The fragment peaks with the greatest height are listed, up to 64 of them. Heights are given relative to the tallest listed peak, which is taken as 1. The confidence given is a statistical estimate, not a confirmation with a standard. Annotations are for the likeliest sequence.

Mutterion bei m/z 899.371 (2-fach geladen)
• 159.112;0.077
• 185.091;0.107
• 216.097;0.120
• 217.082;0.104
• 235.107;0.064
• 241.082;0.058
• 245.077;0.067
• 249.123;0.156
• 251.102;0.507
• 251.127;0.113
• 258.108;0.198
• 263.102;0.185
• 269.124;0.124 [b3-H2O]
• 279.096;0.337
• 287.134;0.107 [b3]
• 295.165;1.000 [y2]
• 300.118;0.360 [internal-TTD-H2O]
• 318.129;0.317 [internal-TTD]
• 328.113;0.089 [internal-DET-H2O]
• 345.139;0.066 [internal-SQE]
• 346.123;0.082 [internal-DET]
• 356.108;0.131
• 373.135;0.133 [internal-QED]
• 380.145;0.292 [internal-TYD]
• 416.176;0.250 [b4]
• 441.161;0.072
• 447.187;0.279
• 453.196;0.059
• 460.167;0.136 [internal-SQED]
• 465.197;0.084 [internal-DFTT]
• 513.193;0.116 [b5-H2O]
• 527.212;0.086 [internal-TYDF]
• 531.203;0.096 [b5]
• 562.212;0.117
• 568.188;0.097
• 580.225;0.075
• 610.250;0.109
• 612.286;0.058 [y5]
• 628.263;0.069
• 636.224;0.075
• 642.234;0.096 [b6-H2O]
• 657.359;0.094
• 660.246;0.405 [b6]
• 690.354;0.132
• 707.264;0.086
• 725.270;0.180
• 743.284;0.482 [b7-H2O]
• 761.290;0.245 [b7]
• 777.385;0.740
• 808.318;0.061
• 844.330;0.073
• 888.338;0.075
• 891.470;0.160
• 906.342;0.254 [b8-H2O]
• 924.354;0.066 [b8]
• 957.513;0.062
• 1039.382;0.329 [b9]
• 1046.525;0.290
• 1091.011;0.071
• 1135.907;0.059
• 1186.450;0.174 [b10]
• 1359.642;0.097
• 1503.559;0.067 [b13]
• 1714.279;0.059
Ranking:
1. ASQEDETYDFTTDYI, probability 0.99
PTMs: none | Elemental formula: C78H108N16O33 | Monoisotopic mass: 1796.7265 Da | Matched intensity: 50% | Cleavages seen: 9 of 14 | Protein match: Guanine nucleotide-binding protein-like 3 (Gnl3, Q8CI11) | Residues: 524-538 | Taxon: Mus musculus

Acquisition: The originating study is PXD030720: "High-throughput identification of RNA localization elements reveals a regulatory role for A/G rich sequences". The sample was taken from Mus musculus. Proteolysis: trypsin. These spectra were measured on Q Exactive HF. Fragments with a clear isotope pattern were recalculated as singly charged ions.